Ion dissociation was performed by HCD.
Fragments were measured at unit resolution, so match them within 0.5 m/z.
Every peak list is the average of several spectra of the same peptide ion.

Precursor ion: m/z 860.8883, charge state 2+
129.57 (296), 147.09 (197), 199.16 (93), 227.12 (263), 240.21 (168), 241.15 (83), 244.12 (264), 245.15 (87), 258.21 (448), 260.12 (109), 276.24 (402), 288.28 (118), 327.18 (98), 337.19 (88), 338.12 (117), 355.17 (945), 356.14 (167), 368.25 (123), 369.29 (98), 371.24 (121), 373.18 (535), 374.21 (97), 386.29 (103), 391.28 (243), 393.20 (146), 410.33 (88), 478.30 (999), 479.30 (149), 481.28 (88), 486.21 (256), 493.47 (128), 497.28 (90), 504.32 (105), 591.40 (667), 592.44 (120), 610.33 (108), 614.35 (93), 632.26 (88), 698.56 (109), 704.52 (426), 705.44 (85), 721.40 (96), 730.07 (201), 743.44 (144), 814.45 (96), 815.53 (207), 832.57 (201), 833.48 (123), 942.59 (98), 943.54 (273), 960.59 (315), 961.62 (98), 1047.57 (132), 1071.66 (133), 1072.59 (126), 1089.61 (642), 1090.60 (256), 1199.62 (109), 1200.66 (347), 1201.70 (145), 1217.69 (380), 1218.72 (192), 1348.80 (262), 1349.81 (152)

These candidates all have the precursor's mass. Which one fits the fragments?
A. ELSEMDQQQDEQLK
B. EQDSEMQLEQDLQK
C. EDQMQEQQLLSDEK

C

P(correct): 0.99
Labelled peaks:
mz,ion
147.09,y1 +K
276.24,y2 +E
391.28,y3 +D
478.30,y4 +S
591.40,y5 +L
704.52,y6 +L
832.57,y7 +Q
960.59,y8 +Q
1089.61,y9 +E
1217.69,y10 +Q
1348.80,y11 +M
245.15,b2 +ED
373.18,b3 +Q
504.32,b4 +M
632.26,b5 +Q
258.21,y2-H2O
815.53,y7-NH3
942.59,y8-H2O
943.54,y8-NH3
1071.66,y9-H2O
1200.66,y10-NH3
227.12,b2-H2O
355.17,b3-H2O
486.21,b4-H2O
614.35,b5-H2O
743.44,b6-H2O
479.30,y4 M+1
592.44,y5 M+1
705.44,y6 M+1
833.48,y7 M+1
961.62,y8 M+1
1090.60,y9 M+1
1201.70,y10-NH3 M+1
1218.72,y10 M+1
1349.81,y11 M+1